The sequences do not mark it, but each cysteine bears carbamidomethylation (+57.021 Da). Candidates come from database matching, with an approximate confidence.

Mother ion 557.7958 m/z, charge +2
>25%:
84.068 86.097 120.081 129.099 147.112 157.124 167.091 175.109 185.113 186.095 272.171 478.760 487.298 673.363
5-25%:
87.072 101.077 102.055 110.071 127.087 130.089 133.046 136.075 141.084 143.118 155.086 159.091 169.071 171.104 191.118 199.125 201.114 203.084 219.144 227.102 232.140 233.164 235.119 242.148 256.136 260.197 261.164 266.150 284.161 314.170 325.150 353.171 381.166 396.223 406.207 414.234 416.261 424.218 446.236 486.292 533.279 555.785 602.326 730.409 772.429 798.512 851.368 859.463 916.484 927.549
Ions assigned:
232.140,y2 +GR
416.261,y4 +AI
487.298,y5 +A
602.326,y6 +D
673.363,y7 +A
772.429,y8 +V
859.463,y9 +S
478.760,y10++ +P
325.150,b4-H2O
424.218,b5-H2O
242.148,internal AIG
266.150,internal PSV-H2O
284.161,internal PSV
86.097,immonium L/I
Putative peptide: TGPSVADAAIGR [very strong, 99%]
Mods: none
Calculated mass: 1113.5778 Da
Mass error: -0.7 ppm
Cleavages seen: 8 of 11
Observed mass: 1113.577 Da
Order taken from the database: T1-G2, A9-I10, G11-R12

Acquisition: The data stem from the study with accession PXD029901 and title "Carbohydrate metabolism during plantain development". Species: Musa AAB Group. Fruit pulp proteomes of two plantain banana cultivars were followed from bunch emergence to maturity to study starch and sugar synthesis and breakdown. Five plants per cultivar were sampled repeatedly, one fruit per plant, at successive weeks after bunch emergence (6 to 12 weeks analysed by proteomics), combined with metabolite quantification and flux modelling. Experimental condition: material: fruit pulp; extract: phenol extraction, ammonium acetate precipitation, tryptic digest. Digestion enzyme: trypsin. These spectra were measured on Q Exactive.